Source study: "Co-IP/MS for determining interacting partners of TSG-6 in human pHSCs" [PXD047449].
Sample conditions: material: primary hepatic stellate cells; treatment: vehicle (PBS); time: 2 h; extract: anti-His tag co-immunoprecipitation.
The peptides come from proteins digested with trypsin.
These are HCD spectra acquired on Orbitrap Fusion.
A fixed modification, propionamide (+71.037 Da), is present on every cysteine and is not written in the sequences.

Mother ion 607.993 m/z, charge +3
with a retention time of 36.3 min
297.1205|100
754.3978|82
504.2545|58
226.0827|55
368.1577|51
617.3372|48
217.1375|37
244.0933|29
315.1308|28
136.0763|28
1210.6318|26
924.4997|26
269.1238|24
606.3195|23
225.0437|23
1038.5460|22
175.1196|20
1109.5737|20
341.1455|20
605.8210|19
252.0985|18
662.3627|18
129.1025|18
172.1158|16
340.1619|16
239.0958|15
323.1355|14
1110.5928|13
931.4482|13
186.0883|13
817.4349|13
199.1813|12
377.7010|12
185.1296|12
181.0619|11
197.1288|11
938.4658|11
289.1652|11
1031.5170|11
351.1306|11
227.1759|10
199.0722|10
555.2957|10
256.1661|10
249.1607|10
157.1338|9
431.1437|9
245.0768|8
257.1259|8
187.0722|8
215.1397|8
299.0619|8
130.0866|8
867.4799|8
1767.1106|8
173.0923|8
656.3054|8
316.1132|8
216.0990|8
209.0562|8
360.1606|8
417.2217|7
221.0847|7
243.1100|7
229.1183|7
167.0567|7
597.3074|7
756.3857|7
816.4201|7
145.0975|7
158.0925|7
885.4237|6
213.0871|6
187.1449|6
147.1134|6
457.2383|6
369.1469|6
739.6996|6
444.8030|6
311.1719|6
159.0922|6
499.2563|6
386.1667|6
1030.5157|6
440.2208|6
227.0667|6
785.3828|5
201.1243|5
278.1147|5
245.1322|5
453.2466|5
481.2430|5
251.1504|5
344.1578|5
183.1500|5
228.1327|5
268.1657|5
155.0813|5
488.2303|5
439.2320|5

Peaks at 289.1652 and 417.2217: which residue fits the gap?
A difference of 128.0565 is observed; it matches glutamine (Q), residue mass 128.0586.

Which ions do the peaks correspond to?
y1 = 175.1196 | y2 = 289.1652 | y3 = 417.2217 | y4 = 504.2545 | y5 = 617.3372 | y6 = 754.3978 | y6(2+) = 377.7010 | y7 = 867.4799 | y8 = 924.4997 | y9 = 1038.5460 | y10 = 1109.5737 | y10(2+) = 555.2957 | y11 = 1210.6318 | y11(2+) = 605.8210 | y12(2+) = 662.3627 | b2 = 244.0933 | b3 = 315.1308 | b4 = 386.1667 | b5 = 499.2563 | y1-NH3 = 158.0925 | y11-NH3(2+) = 597.3074 | b2-H2O = 226.0827 | b2-NH3 = 227.0667 | b3-H2O = 297.1205 | b4-H2O = 368.1577 | b5-H2O = 481.2430 | b10-NH3 = 938.4658 | a2 = 216.0990 | int. TA-CO = 145.0975 | int. TA-H2O = 155.0813 | int. AL-CO = 157.1338 | int. TA = 173.0923 | int. AL = 185.1296 | int. NA = 186.0883 | int. LT-CO = 187.1449 | int. LT-H2O = 197.1288 | int. LL-CO = 199.1813 | int. LS = 201.1243 | int. LT = 215.1397 | int. LL = 227.1759 | int. QN = 243.1100 | int. LH = 251.1504 | int. AAL = 256.1661 | int. NAA = 257.1259 | int. TANG = 344.1578 | y11(2+) iso1 = 606.3195

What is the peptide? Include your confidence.
ENAALLTANGLHLSQNR - 0.99

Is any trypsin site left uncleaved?
Missed sites: 0.

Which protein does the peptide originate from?
Synaptopodin (SYNPO, Q8N3V7), residues 276 to 292.